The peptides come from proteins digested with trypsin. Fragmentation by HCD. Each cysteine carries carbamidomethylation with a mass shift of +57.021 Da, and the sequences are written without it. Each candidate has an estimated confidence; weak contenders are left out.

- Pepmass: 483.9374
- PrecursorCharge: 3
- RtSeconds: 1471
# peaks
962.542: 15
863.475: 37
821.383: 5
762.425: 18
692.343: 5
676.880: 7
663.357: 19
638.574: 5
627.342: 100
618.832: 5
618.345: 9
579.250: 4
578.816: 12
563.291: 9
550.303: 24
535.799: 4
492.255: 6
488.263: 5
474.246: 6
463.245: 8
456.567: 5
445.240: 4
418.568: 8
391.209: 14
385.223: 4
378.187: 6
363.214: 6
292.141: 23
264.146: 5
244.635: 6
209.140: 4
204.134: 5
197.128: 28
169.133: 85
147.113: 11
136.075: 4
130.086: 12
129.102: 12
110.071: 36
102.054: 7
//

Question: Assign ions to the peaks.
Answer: 147.113 is y1 | 463.245 is y3 | 663.357 is y5 | 762.425 is y6 | 863.475 is y7 | 962.542 is y8 | 550.303 is y9^2 | 578.816 is y10^2 | 627.342 is y11^2 | 676.880 is y12^2 | 197.128 is b2 | 488.263 is b5 | 244.635 is b5^2 | 129.102 is y1-H2O | 130.086 is y1-NH3 | 618.345 is y11-H2O^2 | 618.832 is y11-NH3^2 | 385.223 is b8-H2O^2 | 169.133 is a2 | 292.141 is int. PGH | 391.209 is int. VPGH | 492.255 is int. PGHVT | 110.071 is Imm-H

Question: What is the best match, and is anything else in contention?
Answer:
1. PVPGHVTVSICRK (99%)

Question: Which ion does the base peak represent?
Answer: Ion: y11^2. m/z: 627.342. Corresponds to the last 11 residues (PGHVTVSICRK), charge 2+.

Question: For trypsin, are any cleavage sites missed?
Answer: Missed sites: 1, after R12.

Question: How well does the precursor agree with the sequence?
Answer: The calculated m/z is 483.9380, so the error is -1.3 ppm.